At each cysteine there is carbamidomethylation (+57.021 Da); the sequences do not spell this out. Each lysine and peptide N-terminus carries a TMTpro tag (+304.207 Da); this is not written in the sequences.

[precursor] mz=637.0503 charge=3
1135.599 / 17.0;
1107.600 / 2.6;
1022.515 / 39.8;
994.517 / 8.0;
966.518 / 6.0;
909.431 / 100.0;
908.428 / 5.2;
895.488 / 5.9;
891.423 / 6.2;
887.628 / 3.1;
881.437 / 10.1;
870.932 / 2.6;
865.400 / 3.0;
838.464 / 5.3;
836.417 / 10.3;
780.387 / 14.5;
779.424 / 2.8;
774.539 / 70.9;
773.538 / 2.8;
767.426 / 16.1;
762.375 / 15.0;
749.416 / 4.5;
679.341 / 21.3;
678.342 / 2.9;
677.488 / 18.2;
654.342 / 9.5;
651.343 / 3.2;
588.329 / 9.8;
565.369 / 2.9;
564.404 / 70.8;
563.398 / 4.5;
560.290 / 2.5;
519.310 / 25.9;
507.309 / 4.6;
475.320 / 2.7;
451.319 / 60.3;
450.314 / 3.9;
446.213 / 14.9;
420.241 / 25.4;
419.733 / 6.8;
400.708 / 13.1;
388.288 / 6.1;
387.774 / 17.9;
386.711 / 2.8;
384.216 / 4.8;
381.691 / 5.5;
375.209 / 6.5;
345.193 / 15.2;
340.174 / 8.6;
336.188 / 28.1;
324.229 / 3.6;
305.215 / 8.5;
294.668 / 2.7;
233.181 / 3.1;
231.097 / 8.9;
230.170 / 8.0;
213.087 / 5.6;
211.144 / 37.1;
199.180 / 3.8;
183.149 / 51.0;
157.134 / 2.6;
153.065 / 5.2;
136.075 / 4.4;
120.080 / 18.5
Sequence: DVCTELLPLIK
Reliability: 99%
Other contenders: none in contention
PTMs: only the fixed ones; Chemical formula: C74[13C]14H151N15[15N]4O24S; Mass error: +2.1 ppm; Matched intensity: 71%; Cleavages seen: 10 of 10; From protein: Carbonyl reductase [NADPH] 1 (CBR1, P16152); Residues: 120-130
Marked peaks:
1135.599 / 17.0 (b7);
1107.600 / 2.6 (a7);
1022.515 / 39.8 (b6);
994.517 / 8.0 (a6);
966.518 / 6.0 (?);
909.431 / 100.0 (b5);
908.428 / 5.2 (?);
895.488 / 5.9 (?);
891.423 / 6.2 (b5-H2O);
887.628 / 3.1 (y5);
881.437 / 10.1 (a5);
870.932 / 2.6 (?);
865.400 / 3.0 (?);
838.464 / 5.3 (?);
836.417 / 10.3 (?);
780.387 / 14.5 (b4);
779.424 / 2.8 (?);
774.539 / 70.9 (y4);
773.538 / 2.8 (?);
767.426 / 16.1 (?);
762.375 / 15.0 (b4-H2O);
749.416 / 4.5 (?);
679.341 / 21.3 (b3);
678.342 / 2.9 (?);
677.488 / 18.2 (y3);
654.342 / 9.5 (?);
651.343 / 3.2 (a3);
588.329 / 9.8 (?);
565.369 / 2.9 (?);
564.404 / 70.8 (y2);
563.398 / 4.5 (?);
560.290 / 2.5 (?);
519.310 / 25.9 (b2);
507.309 / 4.6 (?);
475.320 / 2.7 (?);
451.319 / 60.3 (y1);
450.314 / 3.9 (?);
446.213 / 14.9 (?);
420.241 / 25.4 (b1);
419.733 / 6.8 (?);
400.708 / 13.1 (?);
388.288 / 6.1 (?);
387.774 / 17.9 (y4++);
386.711 / 2.8 (?);
384.216 / 4.8 (?);
381.691 / 5.5 (?);
375.209 / 6.5 (?);
345.193 / 15.2 (?);
340.174 / 8.6 (?);
336.188 / 28.1 (?);
324.229 / 3.6 (int(LLP));
305.215 / 8.5 (intact tag);
294.668 / 2.7 (?);
233.181 / 3.1 (?);
231.097 / 8.9 (int(TE));
230.170 / 8.0 (?);
213.087 / 5.6 (int(TE-H2O));
211.144 / 37.1 (int(LP));
199.180 / 3.8 (?);
183.149 / 51.0 (int(LP-CO));
157.134 / 2.6 (?);
153.065 / 5.2 (?);
136.075 / 4.4 (?);
120.080 / 18.5 (?)

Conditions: The sample was sourced from Homo sapiens. Experimental condition: run type: fraction series; material: spinal cord tissue; extract: high-pH reversed-phase peptide fraction; fraction: 05. The peptides come from proteins digested with trypsin. Mass spectrometer Orbitrap Astral, fragmentation HCD.